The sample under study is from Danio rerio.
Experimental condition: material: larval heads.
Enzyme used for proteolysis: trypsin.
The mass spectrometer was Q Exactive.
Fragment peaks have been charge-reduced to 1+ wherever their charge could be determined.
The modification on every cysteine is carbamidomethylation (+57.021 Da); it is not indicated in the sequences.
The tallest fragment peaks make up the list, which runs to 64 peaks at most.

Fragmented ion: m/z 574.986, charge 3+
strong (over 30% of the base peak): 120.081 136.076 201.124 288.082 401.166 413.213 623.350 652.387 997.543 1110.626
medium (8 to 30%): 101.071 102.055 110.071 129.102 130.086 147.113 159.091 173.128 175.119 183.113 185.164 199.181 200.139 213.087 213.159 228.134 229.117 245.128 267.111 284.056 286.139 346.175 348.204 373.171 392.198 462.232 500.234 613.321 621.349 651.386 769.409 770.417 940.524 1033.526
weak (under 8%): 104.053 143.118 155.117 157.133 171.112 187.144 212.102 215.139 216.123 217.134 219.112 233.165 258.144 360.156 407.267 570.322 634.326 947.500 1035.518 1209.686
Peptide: IDGDLVLGGLFPIHEK (99%)
PTMs: none | Molecular formula: C80H127N19O23 | Share of listed intensity explained: 61% | Protein: Metabotropic glutamate receptor 3 (grm3, A3KPM6) | Protein positions: 29-44 | Species: Danio rerio | Observed mass: 1721.936 Da
Assigned peaks:
immonium E: 102.055
immonium H: 110.071
immonium F: 120.081
y1-H2O: 129.102
y1-NH3: 130.086
int LG-CO: 143.118
y1: 147.113
int LG: 171.112
int LV-CO: 185.164
a2: 201.124
int LV: 213.159
int FP-CO: 217.134
int LGG: 228.134
b2: 229.117
int FP: 245.128
a3: 258.144
int HE: 267.111
b3: 286.139
int DGD: 288.082
int PIH: 348.204
a4: 373.171
b4: 401.166
y3: 413.213
b6: 613.321
y5: 623.350
y6: 770.417
y8: 940.524
y9: 997.543
y10: 1110.626
y11: 1209.686